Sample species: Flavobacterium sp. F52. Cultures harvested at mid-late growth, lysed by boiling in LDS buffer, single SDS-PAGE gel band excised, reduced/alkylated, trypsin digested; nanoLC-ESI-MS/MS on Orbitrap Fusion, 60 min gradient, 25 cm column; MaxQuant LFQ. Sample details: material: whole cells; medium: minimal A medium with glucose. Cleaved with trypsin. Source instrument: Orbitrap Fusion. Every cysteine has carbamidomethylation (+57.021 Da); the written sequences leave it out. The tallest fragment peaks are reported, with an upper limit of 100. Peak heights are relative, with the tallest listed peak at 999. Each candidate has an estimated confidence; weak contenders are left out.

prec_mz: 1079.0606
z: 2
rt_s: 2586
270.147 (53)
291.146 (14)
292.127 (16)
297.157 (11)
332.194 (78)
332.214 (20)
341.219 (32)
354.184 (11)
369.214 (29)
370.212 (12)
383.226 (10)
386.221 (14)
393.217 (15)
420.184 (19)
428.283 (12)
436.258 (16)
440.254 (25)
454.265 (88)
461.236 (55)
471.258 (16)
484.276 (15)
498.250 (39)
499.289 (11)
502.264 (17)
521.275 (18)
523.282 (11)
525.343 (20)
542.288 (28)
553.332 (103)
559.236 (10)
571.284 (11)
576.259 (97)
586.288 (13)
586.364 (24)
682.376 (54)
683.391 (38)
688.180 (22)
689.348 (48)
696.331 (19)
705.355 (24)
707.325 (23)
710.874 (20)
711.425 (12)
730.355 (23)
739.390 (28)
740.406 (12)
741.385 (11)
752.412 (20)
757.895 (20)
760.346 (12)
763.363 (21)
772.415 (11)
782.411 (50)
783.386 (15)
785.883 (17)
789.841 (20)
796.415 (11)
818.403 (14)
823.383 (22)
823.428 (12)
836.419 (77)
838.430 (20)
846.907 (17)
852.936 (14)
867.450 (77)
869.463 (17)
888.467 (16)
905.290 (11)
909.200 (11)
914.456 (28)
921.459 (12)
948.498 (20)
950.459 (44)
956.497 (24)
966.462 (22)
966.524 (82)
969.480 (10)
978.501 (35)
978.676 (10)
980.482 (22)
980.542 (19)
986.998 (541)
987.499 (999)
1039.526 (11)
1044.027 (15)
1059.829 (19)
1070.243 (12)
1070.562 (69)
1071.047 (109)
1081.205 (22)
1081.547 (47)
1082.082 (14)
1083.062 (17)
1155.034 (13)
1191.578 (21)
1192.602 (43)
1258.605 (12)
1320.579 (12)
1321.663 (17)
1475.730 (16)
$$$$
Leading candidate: AIPTAVEGQVLQNFLDENAK
P(correct): 99%
Mods: none
Molecular formula: C95H153N25O32
Mass error: -2.2 ppm
Intensity explained: 64%
Bonds covered: 14 of 19
From protein: Uncharacterized protein (BB050_03807, A0AAC9D2Q5)
Position in protein: 115-134
Observed mass: 2156.107 Da
Marked peaks: 332.194 = y(3), 461.236 = y(4), 576.259 = y(5), 689.348 = y(6), 836.419 = y(7), 950.459 = y(8), 1191.578 = y(10), 1475.730 = y(13), 986.998 = y(18)^2+, 383.226 = b(4), 454.265 = b(5), 553.332 = b(6), 682.376 = b(7), 739.390 = b(8), 867.450 = b(9), 966.524 = b(10), 559.236 = y(5)-NH3, 818.403 = y(7)-H2O, 978.501 = y(18)-NH3^2+, 436.258 = b(5)-H2O, 948.498 = b(10)-H2O, 1070.562 = parent-NH3^2+, 341.219 = int. QVL, 369.214 = int. PTAV, 987.499 = y(18)^2+ isotope